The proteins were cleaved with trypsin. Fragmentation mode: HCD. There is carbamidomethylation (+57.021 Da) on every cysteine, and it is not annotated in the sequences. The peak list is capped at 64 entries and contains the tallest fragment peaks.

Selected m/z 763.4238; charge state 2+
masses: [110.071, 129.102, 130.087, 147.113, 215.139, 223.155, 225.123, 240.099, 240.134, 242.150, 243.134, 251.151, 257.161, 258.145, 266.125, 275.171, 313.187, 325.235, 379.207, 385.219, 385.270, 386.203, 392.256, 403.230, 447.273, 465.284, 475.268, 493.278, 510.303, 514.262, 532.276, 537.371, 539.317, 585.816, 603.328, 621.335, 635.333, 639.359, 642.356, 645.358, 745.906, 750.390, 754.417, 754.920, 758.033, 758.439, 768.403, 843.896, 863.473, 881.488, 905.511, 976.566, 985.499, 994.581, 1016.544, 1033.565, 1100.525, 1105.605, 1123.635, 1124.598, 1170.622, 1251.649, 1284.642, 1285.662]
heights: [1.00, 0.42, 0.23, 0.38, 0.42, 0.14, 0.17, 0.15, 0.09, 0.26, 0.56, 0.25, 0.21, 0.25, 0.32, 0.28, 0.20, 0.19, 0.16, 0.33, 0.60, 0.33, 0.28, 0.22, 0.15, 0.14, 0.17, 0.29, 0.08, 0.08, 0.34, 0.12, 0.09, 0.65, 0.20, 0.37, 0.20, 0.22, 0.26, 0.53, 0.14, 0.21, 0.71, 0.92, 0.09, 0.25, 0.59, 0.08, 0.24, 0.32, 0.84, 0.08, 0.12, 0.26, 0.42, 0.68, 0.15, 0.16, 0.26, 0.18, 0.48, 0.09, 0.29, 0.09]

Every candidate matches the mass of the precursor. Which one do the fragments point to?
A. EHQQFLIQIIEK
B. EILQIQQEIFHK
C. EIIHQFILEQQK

The answer is C.

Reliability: firm, 99%
Peak assignments: {"110.071": "Imm-H", "754.920": "precursor-H2O++ M+1", "905.511": "y7", "754.417": "precursor-H2O++", "1033.565": "y8", "585.816": "y9++", "768.403": "b6", "243.134": "b2", "645.358": "y5", "1170.622": "y9", "215.139": "a2", "129.102": "y1-H2O", "1016.544": "y8-NH3", "147.113": "y1", "621.335": "b5", "532.276": "y4", "386.203": "y3-NH3", "385.219": "y3-H2O", "881.488": "b7", "266.125": "int HQ", "493.278": "b4", "275.171": "y2", "994.581": "b8", "642.356": "y10++", "251.151": "int IH", "258.145": "y2-NH3", "758.439": "y6", "863.473": "b7-H2O", "130.087": "y1-NH3", "403.230": "y3", "257.161": "y2-H2O", "750.390": "b6-H2O", "603.328": "b5-H2O", "475.268": "b4-H2O", "225.123": "b2-H2O", "1105.605": "b9-H2O", "379.207": "int IHQ", "223.155": "int IH-CO", "465.284": "a4", "514.262": "y4-H2O", "976.566": "b8-H2O"}